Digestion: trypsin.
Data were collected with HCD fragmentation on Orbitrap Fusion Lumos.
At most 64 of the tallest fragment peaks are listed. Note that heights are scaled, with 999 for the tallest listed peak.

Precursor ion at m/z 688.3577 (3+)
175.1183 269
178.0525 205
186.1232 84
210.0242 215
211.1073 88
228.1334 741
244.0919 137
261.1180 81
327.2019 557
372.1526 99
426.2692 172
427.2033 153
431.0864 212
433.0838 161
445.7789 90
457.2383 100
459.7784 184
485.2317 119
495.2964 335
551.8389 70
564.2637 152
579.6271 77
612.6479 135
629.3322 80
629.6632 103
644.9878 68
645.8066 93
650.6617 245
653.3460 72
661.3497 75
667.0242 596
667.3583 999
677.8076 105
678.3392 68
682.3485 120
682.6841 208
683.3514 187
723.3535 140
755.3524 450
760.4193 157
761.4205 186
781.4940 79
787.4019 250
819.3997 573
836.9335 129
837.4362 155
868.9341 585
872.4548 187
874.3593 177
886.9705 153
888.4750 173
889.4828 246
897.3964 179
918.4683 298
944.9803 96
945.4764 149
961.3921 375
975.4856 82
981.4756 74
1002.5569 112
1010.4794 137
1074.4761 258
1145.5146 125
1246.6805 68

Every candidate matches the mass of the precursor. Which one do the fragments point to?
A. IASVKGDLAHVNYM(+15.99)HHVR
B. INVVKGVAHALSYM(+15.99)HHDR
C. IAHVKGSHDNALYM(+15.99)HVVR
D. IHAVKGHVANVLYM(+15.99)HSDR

B, sequence INVVKGVAHALSYM(+15.99)HHDR. The counts of b and y ions that match are 3 for A, 20 for B, 4 for C and 3 for D.

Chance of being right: 0.99
Peak assignments: 175.1183 y1; 186.1232 int. KG; 211.1073 b2-NH3; 228.1334 b2; 327.2019 b3; 426.2692 b4; 427.2033 y3; 459.7784 b9²⁺; 495.2964 b10²⁺; 551.8389 b11²⁺; 564.2637 y4; 579.6271 y15³⁺; 612.6479 y16³⁺; 650.6617 y17³⁺; 667.0242 prec-CH4SO³⁺; 667.3583 prec-CH4SO³⁺+i; 682.3485 prec-H2O³⁺; 682.6841 prec-NH3³⁺; 723.3535 y13-CH4SO²⁺; 755.3524 y13²⁺; 781.4940 b8; 787.4019 y14-CH4SO²⁺; 819.3997 y14²⁺; 836.9335 y15-CH4SO²⁺; 837.4362 y15-CH4SO²⁺+i; 868.9341 y15²⁺; 874.3593 y6; 897.3964 y7-CH4SO; 918.4683 y16²⁺; 944.9803 b17²⁺; 945.4764 b17²⁺+i; 961.3921 y7; 975.4856 y17²⁺; 1010.4794 y8-CH4SO; 1074.4761 y8; 1145.5146 y9
Probably co-isolated: AGDQIQSGVDAAIK, 2+, precursor 686.86. Ions: 244.0919 b3; 372.1526 b4; 485.2317 b5; 760.4193 y8; 888.4750 y9